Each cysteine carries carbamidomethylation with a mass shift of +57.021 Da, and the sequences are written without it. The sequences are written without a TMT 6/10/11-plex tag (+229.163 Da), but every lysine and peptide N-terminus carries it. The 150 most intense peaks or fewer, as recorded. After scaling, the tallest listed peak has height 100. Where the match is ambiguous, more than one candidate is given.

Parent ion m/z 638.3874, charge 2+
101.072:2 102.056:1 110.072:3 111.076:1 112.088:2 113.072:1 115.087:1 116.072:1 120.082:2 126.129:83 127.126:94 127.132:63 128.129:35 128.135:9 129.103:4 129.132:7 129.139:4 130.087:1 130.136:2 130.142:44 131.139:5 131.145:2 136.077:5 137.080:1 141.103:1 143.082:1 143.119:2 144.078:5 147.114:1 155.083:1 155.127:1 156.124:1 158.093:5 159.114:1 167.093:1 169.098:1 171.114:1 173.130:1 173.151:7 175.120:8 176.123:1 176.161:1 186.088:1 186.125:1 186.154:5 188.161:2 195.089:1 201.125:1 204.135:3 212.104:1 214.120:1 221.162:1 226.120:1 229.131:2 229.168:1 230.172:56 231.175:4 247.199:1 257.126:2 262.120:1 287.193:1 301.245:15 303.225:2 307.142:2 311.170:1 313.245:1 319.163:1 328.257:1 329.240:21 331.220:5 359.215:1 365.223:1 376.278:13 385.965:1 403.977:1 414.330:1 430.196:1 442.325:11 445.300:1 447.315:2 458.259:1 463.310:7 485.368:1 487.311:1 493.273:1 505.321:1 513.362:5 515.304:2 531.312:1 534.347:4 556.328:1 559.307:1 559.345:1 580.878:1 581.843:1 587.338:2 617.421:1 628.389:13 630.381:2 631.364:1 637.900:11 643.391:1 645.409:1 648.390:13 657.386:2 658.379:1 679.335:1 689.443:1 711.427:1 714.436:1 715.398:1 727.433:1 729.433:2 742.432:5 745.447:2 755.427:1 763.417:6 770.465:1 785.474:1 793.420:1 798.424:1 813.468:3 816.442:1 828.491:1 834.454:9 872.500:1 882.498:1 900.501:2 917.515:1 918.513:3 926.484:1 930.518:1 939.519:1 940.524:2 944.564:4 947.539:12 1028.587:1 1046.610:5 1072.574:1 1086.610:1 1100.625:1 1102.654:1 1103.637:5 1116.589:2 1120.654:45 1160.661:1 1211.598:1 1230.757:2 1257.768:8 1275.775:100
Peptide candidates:
1) VLADNASK	99%
Monoisotopic mass: 1274.7600 Da
Share of listed intensity explained: 74%
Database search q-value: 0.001
Neutral mass: 1274.760 Da
Peaks accounted for: 376.278 y1, 463.310 y2, 534.347 y3, 648.390 y4, 763.417 y5, 834.454 y6, 947.539 y7, 329.240 b1, 442.325 b2, 513.362 b3, 628.389 b4, 742.432 b5, 813.468 b6, 900.501 b7, 445.300 y2-H2O, 630.381 y4-H2O, 631.364 y4-NH3, 816.442 y6-H2O, 930.518 y7-NH3, 882.498 b7-H2O, 301.245 a1, 414.330 a2, 485.368 a3, 714.436 a5, 785.474 a6, 1275.775 parent, 230.172 intact tag, 126.129 tag reporter, 127.126 tag reporter, 127.132 tag reporter, 128.129 tag reporter, 128.135 tag reporter, 129.132 tag reporter, 129.139 tag reporter, 130.136 tag reporter, 130.142 tag reporter, 131.139 tag reporter, 131.145 tag reporter, 231.175 intact tag 13C

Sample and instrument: The analysed material came from Cupriavidus necator H16. Sample conditions: strain: H16; material: cells. Protease used: trypsin. The measurements were made on Q Exactive. Multiply charged fragments may be listed at their singly charged m/z, since the data were charge-deconvoluted.